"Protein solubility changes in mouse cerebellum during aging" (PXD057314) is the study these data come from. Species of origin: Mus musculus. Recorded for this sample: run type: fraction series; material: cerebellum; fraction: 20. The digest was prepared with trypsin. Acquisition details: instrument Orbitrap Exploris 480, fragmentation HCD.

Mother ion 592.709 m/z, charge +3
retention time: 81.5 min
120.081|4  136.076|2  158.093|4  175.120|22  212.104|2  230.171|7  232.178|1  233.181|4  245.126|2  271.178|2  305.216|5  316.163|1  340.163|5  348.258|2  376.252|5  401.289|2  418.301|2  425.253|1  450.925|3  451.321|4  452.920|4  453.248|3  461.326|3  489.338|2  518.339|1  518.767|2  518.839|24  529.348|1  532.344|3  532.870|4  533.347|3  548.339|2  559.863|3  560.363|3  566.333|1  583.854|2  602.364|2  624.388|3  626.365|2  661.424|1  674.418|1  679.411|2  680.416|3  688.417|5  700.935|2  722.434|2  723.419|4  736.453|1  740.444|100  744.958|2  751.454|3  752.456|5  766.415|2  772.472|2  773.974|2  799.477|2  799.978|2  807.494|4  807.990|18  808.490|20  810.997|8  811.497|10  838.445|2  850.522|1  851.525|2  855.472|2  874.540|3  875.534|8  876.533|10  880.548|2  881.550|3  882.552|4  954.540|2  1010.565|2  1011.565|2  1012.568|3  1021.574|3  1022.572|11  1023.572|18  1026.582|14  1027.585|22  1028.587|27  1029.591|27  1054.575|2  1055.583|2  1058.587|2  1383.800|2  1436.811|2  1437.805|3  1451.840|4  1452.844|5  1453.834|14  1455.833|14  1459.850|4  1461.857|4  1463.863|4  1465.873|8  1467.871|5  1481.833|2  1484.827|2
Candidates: {"[TMTpro]-ALK[TMTpro]DPNQLIR": "99%"}
Theoretical neutral mass: 1775.0914 Da | Matched intensity: 35% | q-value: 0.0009 | Protein's organism: Mus musculus | Observed mass: 1775.105 Da | Order not fixed by the main ion series: P5-N6
Peak annotations:
y1-NH3: 158.09
y1: 175.12
y2-NH3: 271.18
whole tag: 305.22
internal PNQ: 340.16
a1: 348.26
b1: 376.25
y3: 401.29
internal PNQL: 453.25
b3^2+: 461.33
b2: 489.34
b4^2+: 518.84
y4: 529.35
internal PNQLI: 566.33
b6^2+: 624.39
y5-NH3: 626.37
internal LK[TMTpro]D: 661.42
b7-H2O^2+: 679.41
b7^2+: 688.42
y9^2+: 700.94
y6-NH3: 723.42
y6: 740.44
b8^2+: 744.96
y7-NH3: 838.45
y7: 855.47